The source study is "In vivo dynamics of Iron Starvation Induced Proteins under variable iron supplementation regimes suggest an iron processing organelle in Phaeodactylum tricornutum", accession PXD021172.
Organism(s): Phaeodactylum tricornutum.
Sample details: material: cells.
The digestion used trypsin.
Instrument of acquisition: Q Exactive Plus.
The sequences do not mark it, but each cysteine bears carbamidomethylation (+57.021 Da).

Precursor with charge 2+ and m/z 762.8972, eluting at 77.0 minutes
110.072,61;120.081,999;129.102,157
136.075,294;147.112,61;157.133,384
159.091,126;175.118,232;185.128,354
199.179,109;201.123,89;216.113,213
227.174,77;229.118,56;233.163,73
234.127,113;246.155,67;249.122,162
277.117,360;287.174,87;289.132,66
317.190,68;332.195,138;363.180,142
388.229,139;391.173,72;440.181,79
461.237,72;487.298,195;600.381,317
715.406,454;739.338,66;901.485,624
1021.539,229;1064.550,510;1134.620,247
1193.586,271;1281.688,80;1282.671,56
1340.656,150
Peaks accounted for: 175.118 -> y_1; 246.155 -> y_2; 317.190 -> y_3; 388.229 -> y_4; 487.298 -> y_5; 600.381 -> y_6; 715.406 -> y_7; 901.485 -> y_8; 1064.550 -> y_9; 1193.586 -> y_10; 1340.656 -> y_11; 185.128 -> b_2; 332.195 -> b_3; 461.237 -> b_4; 157.133 -> a_2; 201.123 -> int DI-CO; 229.118 -> int DI; 249.122 -> int FE-CO; 277.117 -> int FE; 440.181 -> int FEY; 120.081 -> immonium F; 136.075 -> immonium Y; 159.091 -> immonium W
Putative peptide: ALFEYWDIVAAAR
Confidence: near certain
Other contenders: none
Chemical formula: C73H105N17O19 | Theoretical neutral mass: 1523.7773 Da | Mass error: +1.7 ppm | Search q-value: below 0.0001 | Protein: Uncharacterized protein (PHATRDRAFT_54686, B7G2A6) | Residues: 855-867 | Taxon: Phaeodactylum tricornutum | Order not shown by the fragments: A1-L2